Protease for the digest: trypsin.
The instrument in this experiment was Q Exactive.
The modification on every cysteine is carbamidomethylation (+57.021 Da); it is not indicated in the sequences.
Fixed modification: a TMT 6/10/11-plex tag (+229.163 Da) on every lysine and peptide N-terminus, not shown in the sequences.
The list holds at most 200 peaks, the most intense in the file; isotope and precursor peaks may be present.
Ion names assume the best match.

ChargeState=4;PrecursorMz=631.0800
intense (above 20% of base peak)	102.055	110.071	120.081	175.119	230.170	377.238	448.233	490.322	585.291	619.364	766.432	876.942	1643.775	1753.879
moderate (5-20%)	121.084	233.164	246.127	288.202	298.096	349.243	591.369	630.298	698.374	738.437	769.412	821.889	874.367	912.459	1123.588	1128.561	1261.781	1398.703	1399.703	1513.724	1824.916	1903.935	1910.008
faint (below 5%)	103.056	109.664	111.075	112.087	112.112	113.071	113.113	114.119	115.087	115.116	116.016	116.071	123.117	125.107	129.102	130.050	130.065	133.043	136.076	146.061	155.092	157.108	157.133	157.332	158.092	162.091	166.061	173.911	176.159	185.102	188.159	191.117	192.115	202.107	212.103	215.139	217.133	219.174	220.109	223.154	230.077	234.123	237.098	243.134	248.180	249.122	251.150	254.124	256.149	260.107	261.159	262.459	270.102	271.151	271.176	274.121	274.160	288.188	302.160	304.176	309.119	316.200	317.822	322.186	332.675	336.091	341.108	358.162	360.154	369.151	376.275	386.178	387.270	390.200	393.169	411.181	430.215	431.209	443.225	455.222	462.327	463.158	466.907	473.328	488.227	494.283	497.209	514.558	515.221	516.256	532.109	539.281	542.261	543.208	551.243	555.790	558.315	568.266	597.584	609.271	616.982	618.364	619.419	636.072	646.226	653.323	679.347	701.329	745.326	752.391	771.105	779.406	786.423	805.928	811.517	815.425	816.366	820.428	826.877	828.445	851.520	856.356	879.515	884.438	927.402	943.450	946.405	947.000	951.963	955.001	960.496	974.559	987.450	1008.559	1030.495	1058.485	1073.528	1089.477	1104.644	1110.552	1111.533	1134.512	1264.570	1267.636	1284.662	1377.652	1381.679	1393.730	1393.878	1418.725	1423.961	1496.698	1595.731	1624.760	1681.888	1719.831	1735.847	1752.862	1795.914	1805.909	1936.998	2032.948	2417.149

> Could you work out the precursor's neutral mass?
The neutral mass is 2520.291 Da, from (m/z − 1.00728) × 4.

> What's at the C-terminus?
That is arginine (R).

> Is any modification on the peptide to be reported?
None.

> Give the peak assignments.
102.055: E immonium
110.071: H immonium
111.075: H immonium M+1
112.087: R-NH3 immonium
120.081: F immonium
121.084: F immonium M+1
133.043: C(cam) immonium
157.108: y1-H2O
158.092: y1-NH3
175.119: y1
215.139: internal LE-CO
223.154: internal LH-CO
230.077: internal DN
230.170: whole tag
233.164: internal FL-CO
243.134: internal LE
246.127: internal CL-CO
251.150: internal LH
261.159: internal FL
270.102: internal HC-CO
271.151: internal NR
271.176: y2-NH3
274.121: internal CL
288.202: y2
298.096: internal HC
322.186: internal ALH
349.243: a1
358.162: internal LED
360.154: internal PFD
377.238: b1
386.178: internal DNR
390.200: internal LEF
411.181: internal LHC
431.209: y3-NH3
448.233: y3
462.327: a2
466.907: y11³⁺
490.322: b2
515.221: internal EDNR
516.256: y8²⁺
568.266: y4-NH3
585.291: y4
591.369: a3
619.364: b3
698.374: y5
738.437: a4
752.391: y6-NH3
766.432: b4
769.412: y6
821.889: y13²⁺
851.520: a5
876.942: b12²⁺
879.515: b5
884.438: y7
912.459: b13²⁺
943.450: y15-NH3²⁺
951.963: y15²⁺
960.496: b14-NH3²⁺
1008.559: b6
1110.552: y9-H2O
1111.533: y9-NH3
1123.588: b7
1128.561: y9
1267.636: y10-NH3
1284.662: y10
1381.679: y11-NH3
1393.730: b9
1398.703: y11
1399.703: y11 M+1
1496.698: y12-NH3
1513.724: y12
1624.760: y13-H2O
1735.847: b12-NH3
1752.862: b12
1805.909: b13-H2O
1936.998: b14

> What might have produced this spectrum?
FLEFLEDNRPFDALHCLR
Est. probability: 0.99

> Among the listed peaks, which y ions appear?
y1, y2, y3, y4, y5, y6, y7, y8, y9, y10, y11, y12, y13 and y15.

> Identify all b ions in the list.
b1, b2, b3, b4, b5, b6, b7, b9, b12, b13 and b14.

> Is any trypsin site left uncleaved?
Missed cleavages: none.